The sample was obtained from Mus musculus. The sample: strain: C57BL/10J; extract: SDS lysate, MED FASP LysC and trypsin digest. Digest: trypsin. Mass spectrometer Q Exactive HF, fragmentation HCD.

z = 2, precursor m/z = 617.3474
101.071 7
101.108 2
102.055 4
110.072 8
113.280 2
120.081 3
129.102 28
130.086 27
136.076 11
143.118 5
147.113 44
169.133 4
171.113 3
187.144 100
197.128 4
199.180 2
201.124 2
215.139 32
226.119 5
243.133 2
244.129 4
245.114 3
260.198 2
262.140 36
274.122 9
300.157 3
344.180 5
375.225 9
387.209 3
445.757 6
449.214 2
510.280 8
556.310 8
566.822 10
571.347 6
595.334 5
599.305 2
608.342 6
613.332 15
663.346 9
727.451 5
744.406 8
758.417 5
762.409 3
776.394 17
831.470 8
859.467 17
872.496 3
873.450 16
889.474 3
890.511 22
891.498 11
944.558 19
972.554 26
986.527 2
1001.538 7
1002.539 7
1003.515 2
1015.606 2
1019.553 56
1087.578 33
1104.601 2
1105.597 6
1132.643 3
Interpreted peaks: 101.108: Imm-K, 102.055: Imm-E, 129.102: y1-H2O, 130.086: y1-NH3, 136.076: Imm-Y, 147.113: y1, 187.144: a2, 197.128: b2-H2O, 215.139: b2, 243.133: internal LE, 244.129: y2-H2O, 245.114: y2-NH3, 262.140: y2, 344.180: b3, 375.225: y3, 445.757: y7^2, 449.214: internal EYR, 510.280: y8^2, 566.822: y9^2, 571.347: y5, 608.342: precursor-H2O^2, 663.346: b5, 727.451: y6, 831.470: a7, 859.467: b7, 872.496: y7-H2O, 890.511: y7, 944.558: a8, 972.554: b8, 1001.538: y8-H2O, 1002.539: y8-H2O 13C, 1019.553: y8, 1087.578: b9, 1132.643: y9
Best match: TLEYRPVIDK, very strong, 99%
Elemental formula: C56H92N14O17 | Calculated monoisotopic mass: 1232.6765 Da | Intensity explained: 77% | Protein's organism: Mus musculus | Order taken from the database: P6-V7